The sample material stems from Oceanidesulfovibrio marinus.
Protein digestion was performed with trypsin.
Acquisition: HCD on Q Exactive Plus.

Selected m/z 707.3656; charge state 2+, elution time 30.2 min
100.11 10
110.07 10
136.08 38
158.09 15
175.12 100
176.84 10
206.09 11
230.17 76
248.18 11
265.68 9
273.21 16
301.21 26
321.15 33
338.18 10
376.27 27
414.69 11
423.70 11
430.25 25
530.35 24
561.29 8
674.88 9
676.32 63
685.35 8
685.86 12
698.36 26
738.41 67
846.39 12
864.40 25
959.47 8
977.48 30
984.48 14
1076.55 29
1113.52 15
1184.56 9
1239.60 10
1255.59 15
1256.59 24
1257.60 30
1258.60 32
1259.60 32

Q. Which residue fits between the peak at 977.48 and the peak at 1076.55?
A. A difference of 99.07 is observed; it matches valine (V), residue mass 99.07.

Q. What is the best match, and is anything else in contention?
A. [TMT6plex]-AEMDTSLVYR [confident]

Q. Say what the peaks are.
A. 175.12 y1, 230.17 tag ion, 738.41 y6, 676.32 b4, 136.08 immonium Y, 321.15 y2-NH3, 977.48 b7, 1076.55 b8, 301.21 b1, 698.36 precursor-H2O^2, 864.40 b6, 430.25 b2, 273.21 a1, 158.09 y1-NH3, 1113.52 y9, 984.48 y8, 846.39 b6-H2O, 338.18 y2, 959.47 b7-H2O, 561.29 b3

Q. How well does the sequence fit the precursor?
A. The calculated m/z comes out at 707.3659, for an error of -0.4 ppm.

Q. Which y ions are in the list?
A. y1, y2, y6, y8 and y9.